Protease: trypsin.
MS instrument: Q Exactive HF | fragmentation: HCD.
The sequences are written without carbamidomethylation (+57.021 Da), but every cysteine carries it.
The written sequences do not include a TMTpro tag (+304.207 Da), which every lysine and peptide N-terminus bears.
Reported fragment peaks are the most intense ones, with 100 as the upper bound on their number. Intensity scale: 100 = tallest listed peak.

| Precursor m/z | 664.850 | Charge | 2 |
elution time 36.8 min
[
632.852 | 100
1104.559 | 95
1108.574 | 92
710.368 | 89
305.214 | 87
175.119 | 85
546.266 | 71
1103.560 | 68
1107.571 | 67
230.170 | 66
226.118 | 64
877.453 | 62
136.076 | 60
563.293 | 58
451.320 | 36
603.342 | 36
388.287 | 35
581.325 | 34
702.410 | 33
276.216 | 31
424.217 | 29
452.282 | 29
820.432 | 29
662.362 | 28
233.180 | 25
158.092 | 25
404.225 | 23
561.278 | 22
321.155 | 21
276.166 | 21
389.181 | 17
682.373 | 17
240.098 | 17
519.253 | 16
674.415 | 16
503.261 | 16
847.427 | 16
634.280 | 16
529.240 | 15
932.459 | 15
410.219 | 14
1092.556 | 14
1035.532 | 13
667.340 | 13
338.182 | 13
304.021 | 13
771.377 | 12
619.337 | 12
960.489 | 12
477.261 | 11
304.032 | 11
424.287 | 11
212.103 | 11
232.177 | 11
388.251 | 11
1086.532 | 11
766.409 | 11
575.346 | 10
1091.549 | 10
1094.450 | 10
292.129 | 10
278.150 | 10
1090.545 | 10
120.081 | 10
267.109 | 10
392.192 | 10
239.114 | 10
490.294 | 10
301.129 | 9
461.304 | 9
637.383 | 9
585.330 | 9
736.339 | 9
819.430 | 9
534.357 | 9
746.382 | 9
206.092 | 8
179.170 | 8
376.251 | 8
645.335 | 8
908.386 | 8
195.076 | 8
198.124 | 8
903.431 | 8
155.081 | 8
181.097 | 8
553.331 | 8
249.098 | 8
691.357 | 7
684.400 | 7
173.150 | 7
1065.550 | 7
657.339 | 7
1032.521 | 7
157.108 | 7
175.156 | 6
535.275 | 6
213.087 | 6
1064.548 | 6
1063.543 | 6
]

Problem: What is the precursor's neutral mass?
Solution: 1327.685 Da, i.e. (m/z − 1.00728) × 2.

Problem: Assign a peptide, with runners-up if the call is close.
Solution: M[+15.9949]GGTVPQYR 99%

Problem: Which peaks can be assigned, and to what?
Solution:
* 632.852 = parent-CH4SO^2+
* 305.214 = whole tag
* 175.119 = y1
* 546.266 = y4-NH3
* 877.453 = y8
* 136.076 = Imm-Y
* 563.293 = y4
* 603.342 = b4-CH4SO
* 702.410 = b5-CH4SO
* 820.432 = y7
* 662.362 = y5
* 158.092 = y1-NH3
* 321.155 = y2-NH3
* 389.181 = int(PQY)
* 667.340 = b4
* 338.182 = y2
* 766.409 = b5
* 746.382 = y6-NH3
* 645.335 = y5-NH3
* 157.108 = y1-H2O
Likely co-fragmented peptide: ANEPSPGEGDSNCVTR, 3+, precursor 665.31. Ions: y2 276.166, b2 490.294, b3 619.337, y6 736.339, y8 908.386, b8 1086.532, y10 1094.450